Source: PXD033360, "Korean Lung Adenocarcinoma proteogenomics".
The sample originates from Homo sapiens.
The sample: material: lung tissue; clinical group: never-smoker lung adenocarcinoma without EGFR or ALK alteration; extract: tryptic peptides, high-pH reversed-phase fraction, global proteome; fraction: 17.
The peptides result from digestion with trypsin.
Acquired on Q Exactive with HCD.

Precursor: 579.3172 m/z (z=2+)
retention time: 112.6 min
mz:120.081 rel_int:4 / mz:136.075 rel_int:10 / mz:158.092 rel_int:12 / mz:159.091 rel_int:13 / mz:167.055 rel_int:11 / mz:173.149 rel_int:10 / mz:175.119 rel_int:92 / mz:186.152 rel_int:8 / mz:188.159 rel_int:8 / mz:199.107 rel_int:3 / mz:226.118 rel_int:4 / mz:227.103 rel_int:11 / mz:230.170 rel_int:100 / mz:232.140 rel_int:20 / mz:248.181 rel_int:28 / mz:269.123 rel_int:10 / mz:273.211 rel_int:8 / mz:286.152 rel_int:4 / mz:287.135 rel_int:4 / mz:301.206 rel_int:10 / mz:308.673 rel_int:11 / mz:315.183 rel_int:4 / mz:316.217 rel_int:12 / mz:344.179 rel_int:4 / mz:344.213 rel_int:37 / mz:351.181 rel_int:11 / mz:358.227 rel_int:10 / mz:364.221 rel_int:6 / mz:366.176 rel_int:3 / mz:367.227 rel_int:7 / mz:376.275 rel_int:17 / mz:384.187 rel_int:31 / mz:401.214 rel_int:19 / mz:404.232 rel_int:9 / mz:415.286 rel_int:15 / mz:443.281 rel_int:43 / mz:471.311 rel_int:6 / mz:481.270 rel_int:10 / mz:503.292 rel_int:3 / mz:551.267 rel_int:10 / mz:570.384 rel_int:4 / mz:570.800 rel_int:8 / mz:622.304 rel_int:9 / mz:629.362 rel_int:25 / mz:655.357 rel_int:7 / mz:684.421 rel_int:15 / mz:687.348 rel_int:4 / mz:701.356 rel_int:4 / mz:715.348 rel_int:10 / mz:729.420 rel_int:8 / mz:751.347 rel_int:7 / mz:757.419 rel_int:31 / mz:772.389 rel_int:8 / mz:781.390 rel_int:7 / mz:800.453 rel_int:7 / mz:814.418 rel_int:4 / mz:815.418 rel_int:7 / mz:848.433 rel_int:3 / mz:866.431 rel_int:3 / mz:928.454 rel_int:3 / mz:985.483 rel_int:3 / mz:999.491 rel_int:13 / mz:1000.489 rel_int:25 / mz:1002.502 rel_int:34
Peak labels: 175.12 (y_1 +R), 401.21 (y_3 +PE), 715.35 (y_5 +WQ), 814.42 (y_6 +V), 344.21 (b_1 +[TMT6plex]-N), 443.28 (b_2 +V), 629.36 (b_3 +W), 757.42 (b_4 +Q), 158.09 (y_1-NH3), 286.15 (y_2-H2O), 287.14 (y_2-NH3), 384.19 (y_3-NH3), 316.22 (a_1), 415.29 (a_2), 729.42 (a_4), 570.80 (prec-NH3++), 199.11 (int. PE-CO), 226.12 (int. QP), 227.10 (int. PE), 159.09 (imm W), 230.17 (cleaved tag)
Rank 1: [TMT6plex]-NVWQPER (confidence 90%)
Modifications: a TMT 6/10/11-plex tag on the N-terminus
Formula: C49[13C]4H81N14[15N]O14
Calculated mass: 1156.6192 Da
Mass error: +0.6 ppm
Share of listed intensity explained: 55%
Protein: Epsilon-sarcoglycan (SGCE, O43556)
Taxon: Homo sapiens
Observed mass: 1156.620 Da
Residues whose order the peaks leave open: P5-E6